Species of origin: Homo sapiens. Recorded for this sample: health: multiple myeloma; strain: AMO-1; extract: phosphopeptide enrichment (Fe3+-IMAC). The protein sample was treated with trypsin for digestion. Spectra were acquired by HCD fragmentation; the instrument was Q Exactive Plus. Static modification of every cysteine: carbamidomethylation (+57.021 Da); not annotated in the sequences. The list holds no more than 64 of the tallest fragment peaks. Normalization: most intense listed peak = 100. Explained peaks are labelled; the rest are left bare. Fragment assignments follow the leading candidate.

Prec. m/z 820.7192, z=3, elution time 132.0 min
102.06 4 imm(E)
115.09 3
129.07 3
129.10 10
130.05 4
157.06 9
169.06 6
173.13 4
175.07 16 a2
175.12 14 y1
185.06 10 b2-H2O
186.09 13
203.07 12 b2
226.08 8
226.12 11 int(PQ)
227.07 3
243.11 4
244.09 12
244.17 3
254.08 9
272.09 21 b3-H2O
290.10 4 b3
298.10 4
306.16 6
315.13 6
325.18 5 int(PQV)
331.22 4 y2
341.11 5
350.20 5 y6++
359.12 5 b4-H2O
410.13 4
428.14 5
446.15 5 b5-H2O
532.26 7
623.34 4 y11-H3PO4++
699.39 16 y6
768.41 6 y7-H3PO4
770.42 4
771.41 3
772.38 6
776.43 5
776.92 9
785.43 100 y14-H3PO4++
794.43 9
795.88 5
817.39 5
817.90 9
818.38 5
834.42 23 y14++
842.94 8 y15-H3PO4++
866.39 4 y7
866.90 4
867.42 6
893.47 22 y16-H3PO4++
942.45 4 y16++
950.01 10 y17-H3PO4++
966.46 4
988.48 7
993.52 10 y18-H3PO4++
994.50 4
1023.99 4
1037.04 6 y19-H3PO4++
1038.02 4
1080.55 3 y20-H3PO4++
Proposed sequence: DSSSSLTDPQVSYVKS(+79.97)PAAERR (prob. 0.98)
Elemental formula: C99H163N30O41P
Error: +1.1 ppm
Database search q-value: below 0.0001
Protein: FERM, ARHGEF and pleckstrin domain-containing protein 2 (FARP2, O94887)
Protein positions: 424-445
Observed mass: 2459.136 Da
Order not shown by the fragments: D1-S2, S4-L6, T7-D8, P9-K15, P17-E20